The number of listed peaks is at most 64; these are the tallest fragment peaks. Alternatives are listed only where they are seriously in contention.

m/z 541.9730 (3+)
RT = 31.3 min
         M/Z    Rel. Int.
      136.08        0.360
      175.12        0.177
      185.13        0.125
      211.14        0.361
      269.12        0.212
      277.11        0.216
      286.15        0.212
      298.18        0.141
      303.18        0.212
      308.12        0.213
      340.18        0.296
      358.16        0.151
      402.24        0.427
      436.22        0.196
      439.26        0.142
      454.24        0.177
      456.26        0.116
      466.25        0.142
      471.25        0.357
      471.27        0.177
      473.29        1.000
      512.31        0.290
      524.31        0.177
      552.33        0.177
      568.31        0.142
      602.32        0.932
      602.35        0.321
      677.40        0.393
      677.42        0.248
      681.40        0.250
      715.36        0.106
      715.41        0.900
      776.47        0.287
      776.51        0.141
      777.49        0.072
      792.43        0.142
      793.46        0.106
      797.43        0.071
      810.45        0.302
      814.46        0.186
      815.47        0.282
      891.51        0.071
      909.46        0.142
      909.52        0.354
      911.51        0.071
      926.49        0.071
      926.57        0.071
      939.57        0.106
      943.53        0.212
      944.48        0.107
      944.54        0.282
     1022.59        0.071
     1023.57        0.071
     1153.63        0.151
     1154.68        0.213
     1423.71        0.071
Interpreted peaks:
y1 175.12
y2 303.18
y3 402.24
y4 473.29
y5 602.32
y6 715.41
y7 814.46
y8 943.53
b2 185.13
b5 471.25
b6 568.31
b7 681.40
b8 810.45
b9 909.52
b10 1022.59
y2-NH3 286.15
y4-NH3 456.26
y8-NH3 926.49
b5-NH3 454.24
b8-H2O 792.43
b9-H2O 891.51
int(PL) 211.14
Likeliest peptide: LAGTQPLEVLEAVQR (prob. 0.99)
Modifications: none
Formula: C71H122N20O23
Mass error: -1.2 ppm
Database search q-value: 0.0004
Taxon: Mus musculus
Stretches of unproven order: L1-A2, G3-Q5

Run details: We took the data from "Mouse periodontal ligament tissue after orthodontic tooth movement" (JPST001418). Organism: Mus musculus. The sample: strain: C57BL/6J; material: periodontal ligament, distal side (tension); treatment: none (contralateral control molar); time: 14 days. Protease for the digest: trypsin. The instrument was TripleTOF 5600.